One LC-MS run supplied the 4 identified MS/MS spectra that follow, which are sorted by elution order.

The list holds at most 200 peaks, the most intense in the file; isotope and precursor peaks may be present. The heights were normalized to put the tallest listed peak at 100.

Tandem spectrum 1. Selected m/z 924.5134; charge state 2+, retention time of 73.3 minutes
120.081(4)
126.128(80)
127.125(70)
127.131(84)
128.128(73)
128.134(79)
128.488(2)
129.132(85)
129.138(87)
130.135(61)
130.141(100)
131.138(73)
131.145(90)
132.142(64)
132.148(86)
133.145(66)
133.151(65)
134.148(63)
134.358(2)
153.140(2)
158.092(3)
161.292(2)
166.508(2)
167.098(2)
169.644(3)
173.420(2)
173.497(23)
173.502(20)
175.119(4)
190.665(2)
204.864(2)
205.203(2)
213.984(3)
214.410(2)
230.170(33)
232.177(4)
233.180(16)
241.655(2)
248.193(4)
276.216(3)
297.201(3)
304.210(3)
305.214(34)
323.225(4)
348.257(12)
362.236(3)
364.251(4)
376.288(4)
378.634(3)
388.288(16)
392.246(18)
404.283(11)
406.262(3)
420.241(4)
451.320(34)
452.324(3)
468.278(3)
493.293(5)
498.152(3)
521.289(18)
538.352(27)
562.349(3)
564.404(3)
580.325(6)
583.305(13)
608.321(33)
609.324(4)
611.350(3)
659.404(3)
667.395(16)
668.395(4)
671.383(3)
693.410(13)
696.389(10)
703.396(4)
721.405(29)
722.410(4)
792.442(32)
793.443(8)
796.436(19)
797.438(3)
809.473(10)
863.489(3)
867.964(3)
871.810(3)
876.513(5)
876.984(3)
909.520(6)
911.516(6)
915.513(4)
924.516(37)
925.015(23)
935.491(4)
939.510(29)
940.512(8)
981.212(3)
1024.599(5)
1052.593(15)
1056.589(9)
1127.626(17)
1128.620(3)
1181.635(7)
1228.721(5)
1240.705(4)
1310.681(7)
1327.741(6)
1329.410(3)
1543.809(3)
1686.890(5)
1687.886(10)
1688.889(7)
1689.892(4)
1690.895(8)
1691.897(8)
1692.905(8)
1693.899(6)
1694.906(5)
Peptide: (+304.21)-SESIAFIEESK(+304.21)
Estimated confidence: 99%
Peak labels: immonium F = 120.081; reporter = 126.128; reporter = 127.125; reporter = 127.131; reporter = 128.128; reporter = 128.134; reporter = 129.132; reporter = 129.138; reporter = 130.135; reporter = 130.141; reporter = 131.138; reporter = 131.145; reporter = 132.142; reporter = 132.148; reporter = 133.145; reporter = 133.151; reporter = 134.148; intact tag = 305.214; a1 = 364.251; b1 = 392.246; y1 = 451.320; y1 iso1 = 452.324; a2 = 493.293; b2 = 521.289; y2 = 538.352; a3 = 580.325; b3 = 608.321; b3 iso1 = 609.324; y3 = 667.395; y3 iso1 = 668.395; a4 = 693.410; b4-H2O = 703.396; b4 = 721.405; b4 iso1 = 722.410; b5 = 792.442; b5 iso1 = 793.443; y4 = 796.436; y4 iso1 = 797.438; y5 = 909.520; a6 = 911.516; prec-H2O 2+ = 915.513; prec 2+ = 924.516; prec 2+ iso1 = 925.015; b6 = 939.510; b6 iso1 = 940.512; a7 = 1024.599; b7 = 1052.593; y6 = 1056.589; y7 = 1127.626; y7 iso1 = 1128.620; b8 = 1181.635; y8 = 1240.705; b9 = 1310.681; y9 = 1327.741

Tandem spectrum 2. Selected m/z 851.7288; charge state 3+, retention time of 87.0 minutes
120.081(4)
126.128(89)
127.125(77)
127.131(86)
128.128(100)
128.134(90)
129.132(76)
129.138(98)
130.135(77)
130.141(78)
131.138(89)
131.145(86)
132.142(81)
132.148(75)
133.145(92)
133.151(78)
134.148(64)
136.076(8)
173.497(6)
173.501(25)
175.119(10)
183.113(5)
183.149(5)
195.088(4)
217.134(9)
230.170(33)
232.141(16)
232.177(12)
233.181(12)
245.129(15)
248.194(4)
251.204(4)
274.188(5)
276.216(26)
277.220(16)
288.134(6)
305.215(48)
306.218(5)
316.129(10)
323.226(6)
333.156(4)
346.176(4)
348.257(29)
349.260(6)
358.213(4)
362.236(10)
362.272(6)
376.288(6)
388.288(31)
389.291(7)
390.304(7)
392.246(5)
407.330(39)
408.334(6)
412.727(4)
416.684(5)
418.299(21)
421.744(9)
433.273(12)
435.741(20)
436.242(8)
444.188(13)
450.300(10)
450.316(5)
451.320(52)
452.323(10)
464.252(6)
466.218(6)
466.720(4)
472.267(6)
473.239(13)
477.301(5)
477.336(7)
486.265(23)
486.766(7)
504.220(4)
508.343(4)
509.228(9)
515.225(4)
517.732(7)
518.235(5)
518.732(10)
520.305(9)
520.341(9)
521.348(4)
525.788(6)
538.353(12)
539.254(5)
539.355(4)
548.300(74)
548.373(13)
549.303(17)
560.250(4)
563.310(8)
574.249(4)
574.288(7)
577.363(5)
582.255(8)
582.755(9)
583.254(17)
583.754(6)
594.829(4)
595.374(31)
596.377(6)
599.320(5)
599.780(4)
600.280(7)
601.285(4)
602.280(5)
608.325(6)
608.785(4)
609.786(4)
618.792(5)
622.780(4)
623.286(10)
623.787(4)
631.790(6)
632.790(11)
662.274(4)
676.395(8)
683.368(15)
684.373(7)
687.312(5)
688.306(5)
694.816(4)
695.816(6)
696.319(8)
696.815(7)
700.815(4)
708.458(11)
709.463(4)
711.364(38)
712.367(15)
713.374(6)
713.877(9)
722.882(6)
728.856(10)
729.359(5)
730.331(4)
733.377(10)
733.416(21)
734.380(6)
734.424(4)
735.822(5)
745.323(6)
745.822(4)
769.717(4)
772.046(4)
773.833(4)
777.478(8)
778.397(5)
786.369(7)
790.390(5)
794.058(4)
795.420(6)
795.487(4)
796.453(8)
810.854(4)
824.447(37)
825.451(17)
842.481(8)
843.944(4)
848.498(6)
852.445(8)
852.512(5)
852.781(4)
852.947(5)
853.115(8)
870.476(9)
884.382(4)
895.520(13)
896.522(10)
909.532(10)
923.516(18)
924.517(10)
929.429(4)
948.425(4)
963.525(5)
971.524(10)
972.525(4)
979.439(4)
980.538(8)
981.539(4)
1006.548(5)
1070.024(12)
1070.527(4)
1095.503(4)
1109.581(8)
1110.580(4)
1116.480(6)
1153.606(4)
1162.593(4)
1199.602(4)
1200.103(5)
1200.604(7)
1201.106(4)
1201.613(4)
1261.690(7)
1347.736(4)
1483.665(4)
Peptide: (+304.21)-GFSDIFEEEITSGGFC(+57.02)GGSPR
Estimated confidence: 90%
Peak labels: immonium F = 120.081; reporter = 126.128; reporter = 127.125; reporter = 127.131; reporter = 128.128; reporter = 128.134; reporter = 129.132; reporter = 129.138; reporter = 130.135; reporter = 130.141; reporter = 131.138; reporter = 131.145; reporter = 132.142; reporter = 132.148; reporter = 133.145; reporter = 133.151; reporter = 134.148; y1 = 175.119; intact tag = 305.215; intact tag iso1 = 306.218; b1 = 362.236; a4 = 683.368; a4 iso1 = 684.373; b4 = 711.364; b4 iso1 = 712.367; b4 iso2 = 713.374; a5 = 796.453; b5 = 824.447; b5 iso1 = 825.451; b6 = 971.524; b6 iso1 = 972.525; y18 2+ = 979.439

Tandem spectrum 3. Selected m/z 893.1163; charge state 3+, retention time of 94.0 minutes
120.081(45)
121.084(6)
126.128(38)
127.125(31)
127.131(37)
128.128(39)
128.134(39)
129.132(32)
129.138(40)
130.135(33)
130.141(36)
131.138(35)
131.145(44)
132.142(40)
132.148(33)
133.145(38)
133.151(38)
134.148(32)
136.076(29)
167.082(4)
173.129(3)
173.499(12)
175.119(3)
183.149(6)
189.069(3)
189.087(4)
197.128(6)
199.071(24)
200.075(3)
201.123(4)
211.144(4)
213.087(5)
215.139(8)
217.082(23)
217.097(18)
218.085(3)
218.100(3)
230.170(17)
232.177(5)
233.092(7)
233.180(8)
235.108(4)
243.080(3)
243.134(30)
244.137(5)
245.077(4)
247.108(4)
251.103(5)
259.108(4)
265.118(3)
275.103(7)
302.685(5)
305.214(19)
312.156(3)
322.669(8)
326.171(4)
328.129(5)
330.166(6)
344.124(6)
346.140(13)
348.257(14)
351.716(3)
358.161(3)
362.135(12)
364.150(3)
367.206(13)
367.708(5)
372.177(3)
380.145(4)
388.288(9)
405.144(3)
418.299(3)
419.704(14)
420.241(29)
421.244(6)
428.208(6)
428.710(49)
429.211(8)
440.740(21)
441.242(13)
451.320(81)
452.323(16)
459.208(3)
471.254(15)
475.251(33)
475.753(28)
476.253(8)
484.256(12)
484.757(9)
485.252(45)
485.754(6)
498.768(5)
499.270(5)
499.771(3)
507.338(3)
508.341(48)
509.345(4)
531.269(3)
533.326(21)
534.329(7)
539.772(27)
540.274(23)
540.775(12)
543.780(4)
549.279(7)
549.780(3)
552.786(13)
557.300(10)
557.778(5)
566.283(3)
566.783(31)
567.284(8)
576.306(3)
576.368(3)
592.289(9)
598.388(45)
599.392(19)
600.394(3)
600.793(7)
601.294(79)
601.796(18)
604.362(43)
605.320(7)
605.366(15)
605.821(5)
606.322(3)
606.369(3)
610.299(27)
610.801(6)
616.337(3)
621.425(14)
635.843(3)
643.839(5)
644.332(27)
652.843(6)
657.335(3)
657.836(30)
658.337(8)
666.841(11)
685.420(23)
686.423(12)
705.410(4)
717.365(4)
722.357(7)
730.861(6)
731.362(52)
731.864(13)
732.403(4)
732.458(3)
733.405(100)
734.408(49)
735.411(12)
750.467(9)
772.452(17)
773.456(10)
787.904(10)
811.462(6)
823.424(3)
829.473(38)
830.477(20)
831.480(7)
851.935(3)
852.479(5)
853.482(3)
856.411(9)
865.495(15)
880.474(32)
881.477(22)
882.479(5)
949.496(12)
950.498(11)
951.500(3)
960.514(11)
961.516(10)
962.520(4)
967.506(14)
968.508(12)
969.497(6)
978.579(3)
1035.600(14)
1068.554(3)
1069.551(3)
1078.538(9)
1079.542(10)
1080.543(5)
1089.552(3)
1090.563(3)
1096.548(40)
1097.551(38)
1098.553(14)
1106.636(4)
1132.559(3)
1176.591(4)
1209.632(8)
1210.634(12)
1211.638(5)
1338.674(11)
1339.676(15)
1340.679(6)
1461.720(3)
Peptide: (+304.21)-DLAEFSELEYSEMGSSFK(+304.21)
Estimated confidence: 90%
Peak labels: immonium F = 120.081; immonium F iso1 = 121.084; reporter = 126.128; reporter = 127.125; reporter = 127.131; reporter = 128.128; reporter = 128.134; reporter = 129.132; reporter = 129.138; reporter = 130.135; reporter = 130.141; reporter = 131.138; reporter = 131.145; reporter = 132.142; reporter = 132.148; reporter = 133.145; reporter = 133.151; reporter = 134.148; immonium Y = 136.076; intact tag = 305.214; internal-SEL-H2O = 312.156; internal-SEL = 330.166; internal-EFS-H2O = 346.140; internal-EYS-H2O = 362.135; internal-EFS = 364.150; internal-ELE = 372.177; internal-EYS = 380.145; internal-SEMG = 405.144; b1 = 420.241; b1 iso1 = 421.244; y1 = 451.320; y1 iso1 = 452.323; internal-SELE = 459.208; b2 = 533.326; b2 iso1 = 534.329; a3 = 576.368; y2 = 598.388; y2 iso1 = 599.392; y2 iso2 = 600.394; b3 = 604.362; b3 iso1 = 605.366; b3 iso2 = 606.369; y3 = 685.420; y3 iso1 = 686.423; a4 = 705.410; b4 = 733.405; b4 iso1 = 734.408; b4 iso2 = 735.411; y4 = 772.452; y4 iso1 = 773.456; y5-H2O = 811.462; y5 = 829.473; y5 iso1 = 830.477; y5 iso2 = 831.480; a5 = 852.479; a5 iso1 = 853.482; b5 = 880.474; b5 iso1 = 881.477; b5 iso2 = 882.479; b6-H2O = 949.496; b6-H2O iso1 = 950.498; b6-H2O iso2 = 951.500; y6 = 960.514; y6 iso1 = 961.516; y6 iso2 = 962.520; b6 = 967.506; b6 iso1 = 968.508; a7 = 1068.554; a7 iso1 = 1069.551; b7-H2O = 1078.538; b7-H2O iso1 = 1079.542; b7-H2O iso2 = 1080.543; y7 = 1089.552; y7 iso1 = 1090.563; b7 = 1096.548; b7 iso1 = 1097.551; b7 iso2 = 1098.553; y8 = 1176.591; b8 = 1209.632; b8 iso1 = 1210.634; b8 iso2 = 1211.638; b9 = 1338.674; b9 iso1 = 1339.676; b9 iso2 = 1340.679

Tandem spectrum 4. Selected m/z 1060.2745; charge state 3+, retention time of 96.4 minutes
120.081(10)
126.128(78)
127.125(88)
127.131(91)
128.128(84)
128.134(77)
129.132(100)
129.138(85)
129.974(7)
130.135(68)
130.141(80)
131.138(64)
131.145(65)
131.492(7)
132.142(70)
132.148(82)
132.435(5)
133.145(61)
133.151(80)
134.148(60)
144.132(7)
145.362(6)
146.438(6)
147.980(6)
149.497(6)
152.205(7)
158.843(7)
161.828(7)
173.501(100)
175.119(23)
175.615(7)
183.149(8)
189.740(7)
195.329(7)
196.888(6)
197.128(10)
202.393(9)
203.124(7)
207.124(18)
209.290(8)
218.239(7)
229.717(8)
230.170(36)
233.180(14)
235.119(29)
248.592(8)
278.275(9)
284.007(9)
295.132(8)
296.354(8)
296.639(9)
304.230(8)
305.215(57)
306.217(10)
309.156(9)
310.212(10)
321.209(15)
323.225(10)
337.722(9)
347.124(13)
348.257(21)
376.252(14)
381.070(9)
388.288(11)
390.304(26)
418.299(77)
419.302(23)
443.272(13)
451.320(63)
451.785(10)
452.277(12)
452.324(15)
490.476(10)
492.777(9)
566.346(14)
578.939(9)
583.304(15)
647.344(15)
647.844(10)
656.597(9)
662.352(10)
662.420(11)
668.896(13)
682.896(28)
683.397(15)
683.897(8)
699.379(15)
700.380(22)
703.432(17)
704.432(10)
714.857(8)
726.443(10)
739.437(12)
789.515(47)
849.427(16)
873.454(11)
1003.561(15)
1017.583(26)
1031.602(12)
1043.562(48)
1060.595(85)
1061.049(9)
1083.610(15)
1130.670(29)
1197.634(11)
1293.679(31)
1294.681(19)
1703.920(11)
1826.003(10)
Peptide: (+304.21)-GIIDLSQVPHLPVLVPPTPGTPATAIDR
Estimated confidence: 85%
Peak labels: reporter = 126.128; reporter = 127.125; reporter = 127.131; reporter = 128.128; reporter = 128.134; reporter = 129.132; reporter = 129.138; reporter = 130.135; reporter = 130.141; reporter = 131.138; reporter = 131.145; reporter = 132.142; reporter = 132.148; reporter = 133.145; reporter = 133.151; reporter = 134.148; y1 = 175.119; intact tag = 305.215; intact tag iso1 = 306.217; y13 2+ = 647.344; y13 2+ iso1 = 647.844; b10 2+ = 682.896; b10 2+ iso1 = 683.397; b10 2+ iso2 = 683.897; b4 = 703.432; b4 iso1 = 704.432; b11 2+ = 739.437; b7 = 1031.602; b8 = 1130.670; y13 = 1293.679; y13 iso1 = 1294.681

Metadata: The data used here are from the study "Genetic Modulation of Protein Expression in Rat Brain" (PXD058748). Source organism: Rattus norvegicus. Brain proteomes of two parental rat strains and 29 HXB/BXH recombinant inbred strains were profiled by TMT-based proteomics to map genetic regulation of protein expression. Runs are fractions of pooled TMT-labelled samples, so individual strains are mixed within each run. Conditions of this sample: material: whole brain. The digest was prepared with trypsin. Setup: Orbitrap Fusion, HCD.